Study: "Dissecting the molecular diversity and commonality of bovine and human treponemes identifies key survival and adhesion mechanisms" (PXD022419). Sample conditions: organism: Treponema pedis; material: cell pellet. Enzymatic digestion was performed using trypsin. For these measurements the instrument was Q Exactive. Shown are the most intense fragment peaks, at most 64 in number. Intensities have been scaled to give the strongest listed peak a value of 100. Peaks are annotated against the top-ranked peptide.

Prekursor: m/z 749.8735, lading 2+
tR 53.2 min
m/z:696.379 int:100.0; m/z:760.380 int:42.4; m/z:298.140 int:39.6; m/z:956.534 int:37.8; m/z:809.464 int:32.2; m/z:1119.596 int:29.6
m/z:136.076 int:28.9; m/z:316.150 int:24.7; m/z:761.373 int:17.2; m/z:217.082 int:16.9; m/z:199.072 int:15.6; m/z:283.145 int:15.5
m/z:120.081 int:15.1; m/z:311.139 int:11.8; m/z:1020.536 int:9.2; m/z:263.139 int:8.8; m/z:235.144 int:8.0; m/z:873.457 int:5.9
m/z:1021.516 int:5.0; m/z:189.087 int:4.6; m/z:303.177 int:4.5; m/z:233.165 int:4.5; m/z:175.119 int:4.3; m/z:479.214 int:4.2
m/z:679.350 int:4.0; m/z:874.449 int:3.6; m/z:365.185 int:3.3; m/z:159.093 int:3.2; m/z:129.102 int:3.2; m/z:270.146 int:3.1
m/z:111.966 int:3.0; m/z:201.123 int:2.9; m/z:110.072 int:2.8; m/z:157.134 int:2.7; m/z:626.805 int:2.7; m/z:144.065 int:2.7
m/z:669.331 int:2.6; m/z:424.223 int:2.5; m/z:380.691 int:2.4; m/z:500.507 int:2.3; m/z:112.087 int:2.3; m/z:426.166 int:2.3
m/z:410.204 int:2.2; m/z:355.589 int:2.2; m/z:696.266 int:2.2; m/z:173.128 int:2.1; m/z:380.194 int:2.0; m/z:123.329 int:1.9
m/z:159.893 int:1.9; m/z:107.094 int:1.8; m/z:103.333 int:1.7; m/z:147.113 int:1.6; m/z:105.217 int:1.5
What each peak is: 112.087 is imm(R-NH3) | 120.081 is imm(F) | 136.076 is imm(Y) | 175.119 is y1 | 189.087 is a2 | 199.072 is b2-H2O | 217.082 is b2 | 298.140 is b3-H2O | 303.177 is y2 | 316.150 is b3 | 380.691 is y6 2+ | 424.223 is internal YFL | 479.214 is b4 | 696.379 is y6-CH4SO | 760.380 is y6 | 809.464 is y7-CH4SO | 873.457 is y7 | 956.534 is y8-CH4SO | 1020.536 is y8 | 1119.596 is y9-CH4SO
Best candidate: DTVYFLPVM[Oxidation]NQR [0.99]
Formula: C67H103N17O20S | Theoretical neutral mass: 1497.7286 Da | Precursor error: +2.6 ppm | Share of listed intensity explained: 76% | Bonds covered: 7 of 11 | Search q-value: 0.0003 | Protein match: Outer membrane protein beta-barrel domain-containing protein (TPE_2783, S5ZXK8) | Protein positions: 223-234